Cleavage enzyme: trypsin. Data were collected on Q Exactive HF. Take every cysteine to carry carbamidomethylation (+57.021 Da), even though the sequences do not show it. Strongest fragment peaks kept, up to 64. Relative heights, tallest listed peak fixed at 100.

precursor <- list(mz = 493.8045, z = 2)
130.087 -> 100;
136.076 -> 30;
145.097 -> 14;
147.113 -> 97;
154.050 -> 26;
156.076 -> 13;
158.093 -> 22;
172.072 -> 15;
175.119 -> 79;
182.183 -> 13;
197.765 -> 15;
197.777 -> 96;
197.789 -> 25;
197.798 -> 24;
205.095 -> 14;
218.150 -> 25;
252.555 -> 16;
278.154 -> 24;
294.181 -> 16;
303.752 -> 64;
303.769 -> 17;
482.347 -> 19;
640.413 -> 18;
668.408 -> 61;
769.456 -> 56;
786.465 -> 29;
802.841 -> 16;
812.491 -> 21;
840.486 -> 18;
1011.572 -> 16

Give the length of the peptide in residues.
Residues: 9.

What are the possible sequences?
1) RVLLGETAK, good

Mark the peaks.
130.087 -> y1-17, 147.113 -> y1, 218.150 -> y2, 482.347 -> b4, 640.413 -> a6, 668.408 -> b6, 769.456 -> b7, 812.491 -> y8-18, 840.486 -> b8

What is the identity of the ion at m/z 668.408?
The identity of the m/z 668.408 peak is b6: the first 6 residues (RVLLGE), charge 1+.

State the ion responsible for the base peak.
m/z 130.087 is y1-17: the last residue (K), charge 1+ after loss of ammonia.